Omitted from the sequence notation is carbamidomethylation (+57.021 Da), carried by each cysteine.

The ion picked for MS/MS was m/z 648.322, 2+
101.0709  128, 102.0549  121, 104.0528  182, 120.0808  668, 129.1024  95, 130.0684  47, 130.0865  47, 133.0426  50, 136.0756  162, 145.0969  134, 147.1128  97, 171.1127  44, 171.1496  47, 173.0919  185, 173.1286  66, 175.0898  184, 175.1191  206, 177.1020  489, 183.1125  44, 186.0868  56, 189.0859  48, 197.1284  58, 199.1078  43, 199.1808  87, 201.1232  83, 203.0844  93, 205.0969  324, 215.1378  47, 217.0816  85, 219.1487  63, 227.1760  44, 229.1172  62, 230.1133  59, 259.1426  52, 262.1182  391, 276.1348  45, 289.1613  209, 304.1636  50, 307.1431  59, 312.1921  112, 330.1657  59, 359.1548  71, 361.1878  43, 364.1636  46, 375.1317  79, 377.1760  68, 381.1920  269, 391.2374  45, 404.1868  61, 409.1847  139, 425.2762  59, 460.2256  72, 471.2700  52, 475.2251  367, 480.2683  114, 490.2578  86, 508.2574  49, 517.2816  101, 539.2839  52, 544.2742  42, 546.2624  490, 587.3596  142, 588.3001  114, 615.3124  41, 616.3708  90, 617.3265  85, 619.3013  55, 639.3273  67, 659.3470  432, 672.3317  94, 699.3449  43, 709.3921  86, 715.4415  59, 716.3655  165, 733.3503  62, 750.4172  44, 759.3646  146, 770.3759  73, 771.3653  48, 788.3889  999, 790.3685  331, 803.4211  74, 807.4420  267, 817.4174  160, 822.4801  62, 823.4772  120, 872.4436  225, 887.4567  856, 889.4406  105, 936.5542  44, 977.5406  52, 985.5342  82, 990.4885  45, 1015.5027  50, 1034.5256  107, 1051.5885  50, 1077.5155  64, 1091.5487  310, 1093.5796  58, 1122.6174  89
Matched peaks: 175.1191 y1, 289.1613 y2, 475.2251 y4, 546.2624 y5, 659.3470 y6, 788.3889 y7, 887.4567 y8, 1034.5256 y9, 1091.5487 y10, 205.0969 b2, 262.1182 b3, 409.1847 b4, 508.2574 b5, 770.3759 y7-H2O, 771.3653 y7-NH3, 177.1020 a2, 381.1920 a4, 201.1232 internal VE-CO, 229.1172 internal VE, 304.1636 internal GFV, 102.0549 immonium E, 120.0808 immonium F
Ranking:
1. GFGFVELAGENR (99%)
Modified residues: none
Chemical formula: C58H86N16O18
Theoretical neutral mass: 1294.6306 Da
Explained intensity: 50%
Observed mass: 1294.629 Da
Order not shown by the fragments: G1-F2, G9-E10
Probable co-eluting peptide: EADCIFQSTVGNELSDR, 3+, precursor 647.63. Ions: 377.1760 y3, 490.2578 y4, 619.3013 y5, 733.3503 y6, 790.3685 y7, 889.4406 y8, 990.4885 y9, 1077.5155 y10

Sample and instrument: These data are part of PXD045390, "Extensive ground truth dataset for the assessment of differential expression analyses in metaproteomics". The digestion used trypsin. Mass spectrometer Orbitrap Exploris 480, fragmentation HCD.